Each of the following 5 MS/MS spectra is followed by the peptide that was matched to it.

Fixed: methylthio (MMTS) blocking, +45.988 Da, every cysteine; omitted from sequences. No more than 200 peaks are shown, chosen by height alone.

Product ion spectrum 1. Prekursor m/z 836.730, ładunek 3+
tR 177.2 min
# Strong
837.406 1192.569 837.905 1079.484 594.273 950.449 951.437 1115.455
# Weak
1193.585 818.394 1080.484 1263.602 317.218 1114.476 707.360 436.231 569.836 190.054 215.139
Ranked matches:
#1 WNTDNTLGTEIAIEDQICQGLK - fairly confident
Modified residues: only the fixed ones
Monoisotopic mass: 2507.1672 Da
Share of listed intensity explained: 50%
Bonds covered: 7 of 21
Residues the ladder does not order: W1-I11, D15-Q16, C18-Q19, G20-K22
Interpreted peaks:
317.218	y3
594.273	y5
707.360	y6
950.449	y8
1079.484	y9
1192.569	y10
1263.602	y11
818.394	y7-NH3
1114.476	b10-H2O
1115.455	b10-NH3
215.139	int TL
1080.484	y9 isotope

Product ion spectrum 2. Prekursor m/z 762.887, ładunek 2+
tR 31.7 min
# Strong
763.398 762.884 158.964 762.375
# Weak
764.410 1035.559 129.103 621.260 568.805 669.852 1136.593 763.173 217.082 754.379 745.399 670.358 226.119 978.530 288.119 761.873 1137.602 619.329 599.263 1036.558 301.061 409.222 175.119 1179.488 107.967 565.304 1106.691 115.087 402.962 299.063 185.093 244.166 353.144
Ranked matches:
#1 ADTTTGSKPTGVFSR - confident
Modified residues: none
Monoisotopic mass: 1523.7580 Da
Share of listed intensity explained: 43%
Bonds covered: 8 of 14
Residues the ladder does not order: A1-D2, S7-T10, G11-V12, F13-S14
Interpreted peaks:
175.119	y1
409.222	y3
565.304	y5
978.530	y9
1035.559	y10
1136.593	y11
568.805	y11++
619.329	y12++
669.852	y13++
288.119	b3
745.399	y7-H2O
754.379	parent-NH3++
762.884	parent++
217.082	int DT
670.358	y13++ isotope
1036.558	y10 isotope
1137.602	y11 isotope

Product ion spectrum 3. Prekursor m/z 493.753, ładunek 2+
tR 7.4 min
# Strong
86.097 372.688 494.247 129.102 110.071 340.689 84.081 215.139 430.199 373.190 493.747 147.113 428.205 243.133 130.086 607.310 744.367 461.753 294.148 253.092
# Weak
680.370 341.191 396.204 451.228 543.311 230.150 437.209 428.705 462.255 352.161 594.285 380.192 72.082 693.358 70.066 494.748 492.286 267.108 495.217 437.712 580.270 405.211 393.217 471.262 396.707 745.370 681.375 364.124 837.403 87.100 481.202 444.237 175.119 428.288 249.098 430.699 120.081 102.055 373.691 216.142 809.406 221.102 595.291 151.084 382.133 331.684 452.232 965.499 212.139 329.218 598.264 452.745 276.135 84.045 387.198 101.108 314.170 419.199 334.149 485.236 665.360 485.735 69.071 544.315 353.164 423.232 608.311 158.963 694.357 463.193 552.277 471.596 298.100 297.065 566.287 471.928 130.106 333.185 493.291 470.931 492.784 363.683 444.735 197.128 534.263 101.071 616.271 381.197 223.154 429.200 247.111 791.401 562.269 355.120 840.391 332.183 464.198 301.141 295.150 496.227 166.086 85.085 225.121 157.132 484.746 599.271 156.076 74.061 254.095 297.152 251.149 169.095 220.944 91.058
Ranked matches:
#1 IEHDVVM(ox)K - confident
Modified residues: oxidation on M7
Monoisotopic mass: 985.4903 Da
Share of listed intensity explained: 76%
Bonds covered: 6 of 7
Residues the ladder does not order: D4-V5
Interpreted peaks:
147.113	y1
294.148	y2
393.217	y3
607.310	y5
744.367	y6
372.688	y6++
437.209	y7++
243.133	b2
380.192	b3
594.285	b5
693.358	b6
840.391	b7
129.102	y1-H2O
130.086	y1-NH3
230.150	y2-CH4SO
276.135	y2-H2O
329.218	y3-CH4SO
428.288	y4-CH4SO
543.311	y5-CH4SO
680.370	y6-CH4SO
340.689	y6-CH4SO++
363.683	y6-H2O++
405.211	y7-CH4SO++
428.205	y7-H2O++
225.121	b2-H2O
215.139	a2
665.360	a6
461.753	parent-CH4SO++
484.746	parent-H2O++
485.236	parent-NH3++
493.747	parent++
247.111	int VM(ox)
249.098	int EH-H2O
253.092	int HD
267.108	int EH
314.170	int DVV
352.161	int HDV
364.124	int EHD-H2O
382.133	int EHD
451.228	int HDVV
481.202	int EHDV
72.082	immonium V
84.045	immonium E-H2O
84.081	immonium K-NH3
86.097	immonium L/I
101.108	immonium K
102.055	immonium E
110.071	immonium H
85.085	immonium K-NH3 isotope
87.100	immonium L/I isotope
130.106	y1-H2O isotope
216.142	a2 isotope
254.095	int HD isotope
295.150	y2 isotope
341.191	y6-CH4SO++ isotope
353.164	int HDV isotope
373.190	y6++ isotope
373.691	y6++ 2nd isotope
381.197	b3 isotope
428.705	y7-H2O++ isotope
437.712	y7++ isotope
452.232	int HDVV isotope
462.255	parent-CH4SO++ isotope
485.735	parent-NH3++ isotope
544.315	y5-CH4SO isotope
595.291	b5 isotope
608.311	y5 isotope
681.375	y6-CH4SO isotope
694.357	b6 isotope
745.370	y6 isotope

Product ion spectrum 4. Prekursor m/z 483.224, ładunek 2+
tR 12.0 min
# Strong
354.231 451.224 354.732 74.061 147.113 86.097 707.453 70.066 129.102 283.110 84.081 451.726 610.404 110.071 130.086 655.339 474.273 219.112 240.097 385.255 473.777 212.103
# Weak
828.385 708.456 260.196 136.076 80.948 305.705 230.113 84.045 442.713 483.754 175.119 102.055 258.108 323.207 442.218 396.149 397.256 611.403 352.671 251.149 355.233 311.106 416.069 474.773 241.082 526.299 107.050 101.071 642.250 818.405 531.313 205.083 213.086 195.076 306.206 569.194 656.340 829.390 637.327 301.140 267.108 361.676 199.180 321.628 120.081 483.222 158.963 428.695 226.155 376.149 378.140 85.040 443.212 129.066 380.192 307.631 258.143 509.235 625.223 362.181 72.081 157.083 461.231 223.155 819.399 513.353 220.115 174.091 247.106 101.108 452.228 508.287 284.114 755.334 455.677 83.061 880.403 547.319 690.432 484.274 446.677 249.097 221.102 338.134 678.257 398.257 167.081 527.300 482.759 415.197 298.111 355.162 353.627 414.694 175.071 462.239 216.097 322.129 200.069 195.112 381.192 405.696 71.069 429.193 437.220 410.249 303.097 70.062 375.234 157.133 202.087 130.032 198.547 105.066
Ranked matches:
#1 M(ox)YEEHLK - confident
Modified residues: oxidation on M1
Monoisotopic mass: 964.4324 Da
Share of listed intensity explained: 38%
Bonds covered: 6 of 6
Residues the ladder does not order: none
Interpreted peaks:
147.113	y1
260.196	y2
397.256	y3
526.299	y4
655.339	y5
818.405	y6
311.106	b2
569.194	b4
353.627	b5++
129.102	y1-H2O
130.086	y1-NH3
508.287	y4-H2O
637.327	y5-H2O
247.106	b2-CH4SO
376.149	b3-CH4SO
642.250	b5-CH4SO
755.334	b6-CH4SO
283.110	a2
451.224	parent-CH4SO++
483.222	parent++
362.181	int EHL-H2O
378.140	int EEH-H2O
380.192	int EHL
396.149	int EEH
509.235	int EEHL
84.045	immonium E-H2O
84.081	immonium K-NH3
86.097	immonium L/I
101.108	immonium K
102.055	immonium E
110.071	immonium H
136.076	immonium Y
284.114	a2 isotope
381.192	int EHL isotope
398.257	y3 isotope
451.726	parent-CH4SO++ isotope
452.228	parent-CH4SO++ 2nd isotope
527.300	y4 isotope
656.340	y5 isotope

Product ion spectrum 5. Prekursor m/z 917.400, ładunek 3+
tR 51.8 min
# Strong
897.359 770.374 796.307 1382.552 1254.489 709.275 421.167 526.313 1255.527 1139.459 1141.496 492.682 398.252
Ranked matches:
#1 RQLQEDQENNLQDNQTSNSSPCR - fairly confident
Modified residues: only the fixed ones
Monoisotopic mass: 2749.1780 Da
Share of listed intensity explained: 86%
Bonds covered: 10 of 22
Residues the ladder does not order: R1-L3, E5-D6, Q7-L11, N14-Q15, N18-S20, P21-R23
Interpreted peaks:
421.167	y3
709.275	y6
796.307	y7
897.359	y8
1139.459	y10
1254.489	y11
1382.552	y12
398.252	b3
526.313	b4
770.374	b6

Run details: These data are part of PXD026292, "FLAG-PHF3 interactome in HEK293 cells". The sample was sourced from Homo sapiens. Sample conditions: strain: HEK293T; material: cells (anti-FLAG immunoprecipitate); time: 48 h after transfection; extract: glycine eluate, trypsin digest. Digestion protease: trypsin. Measured on Q Exactive (HCD).